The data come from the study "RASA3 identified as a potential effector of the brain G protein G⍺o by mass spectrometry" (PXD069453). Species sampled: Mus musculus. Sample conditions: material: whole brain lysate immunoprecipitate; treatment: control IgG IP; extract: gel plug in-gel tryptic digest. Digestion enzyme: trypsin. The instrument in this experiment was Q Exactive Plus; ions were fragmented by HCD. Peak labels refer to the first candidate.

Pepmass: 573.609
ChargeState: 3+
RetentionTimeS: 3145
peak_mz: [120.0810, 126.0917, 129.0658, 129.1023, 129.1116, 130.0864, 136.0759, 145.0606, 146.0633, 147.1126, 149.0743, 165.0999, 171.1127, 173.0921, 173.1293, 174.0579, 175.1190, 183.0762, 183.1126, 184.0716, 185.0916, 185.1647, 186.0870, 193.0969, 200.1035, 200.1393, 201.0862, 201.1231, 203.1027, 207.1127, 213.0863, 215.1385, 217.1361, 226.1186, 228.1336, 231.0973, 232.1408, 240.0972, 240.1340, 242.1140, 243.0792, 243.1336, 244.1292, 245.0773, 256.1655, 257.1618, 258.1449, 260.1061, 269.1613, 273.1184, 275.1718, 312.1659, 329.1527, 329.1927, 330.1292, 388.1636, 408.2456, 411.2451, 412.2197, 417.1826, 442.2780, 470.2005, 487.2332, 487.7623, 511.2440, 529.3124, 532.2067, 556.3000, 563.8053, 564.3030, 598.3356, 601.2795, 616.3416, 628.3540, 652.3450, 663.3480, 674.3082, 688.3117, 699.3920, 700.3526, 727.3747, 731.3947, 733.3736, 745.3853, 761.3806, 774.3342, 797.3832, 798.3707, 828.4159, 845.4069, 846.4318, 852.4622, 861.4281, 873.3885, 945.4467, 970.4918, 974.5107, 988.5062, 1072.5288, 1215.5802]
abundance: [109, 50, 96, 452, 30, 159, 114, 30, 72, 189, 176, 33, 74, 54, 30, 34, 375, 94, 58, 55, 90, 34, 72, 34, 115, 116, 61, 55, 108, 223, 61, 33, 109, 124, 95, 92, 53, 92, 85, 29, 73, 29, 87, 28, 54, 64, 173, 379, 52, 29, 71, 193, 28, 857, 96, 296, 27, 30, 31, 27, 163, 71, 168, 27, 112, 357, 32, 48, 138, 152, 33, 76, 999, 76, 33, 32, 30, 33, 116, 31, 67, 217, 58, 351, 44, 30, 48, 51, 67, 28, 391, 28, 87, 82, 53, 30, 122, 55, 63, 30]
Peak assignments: y1 +R 175.1190, y2 +G 232.1408, y3 +P 329.1927, y3++ 165.0999, y4 +L 442.2780, y5 +S 529.3124, y6 +S 616.3416, y7 +E 745.3853, y8 +T 846.4318, b2 +MQ 260.1061, b3 +Q 388.1636, b4 +V 487.2332, b6 +GG 601.2795, b7 +S 688.3117, b9 +GQ 873.3885, y3-NH3 312.1659, y6-H2O 598.3356, y7-H2O 727.3747, y8-H2O 828.4159, b2-NH3 243.0792, GS internal 145.0606, SL-CO internal 173.1293, SL-H2O internal 183.1126, GQ internal 186.0870, QV-CO internal 200.1393, SL internal 201.1231, TE-CO internal 203.1027, TE-H2O internal 213.0863, QV internal 228.1336, TE internal 231.0973, SGQ internal 273.1184
Top candidate: MQQVGGSGQTESSLPGR [very strong]
PTMs: none
Theoretical neutral mass: 1717.8053 Da
Cleavages seen: 13 of 16
Source protein: C-Jun-amino-terminal kinase-interacting protein 3 (Mapk8ip3, Q9ESN9)
Residues: 184-200
Taxon: Mus musculus
Precursor neutral mass: 1717.805 Da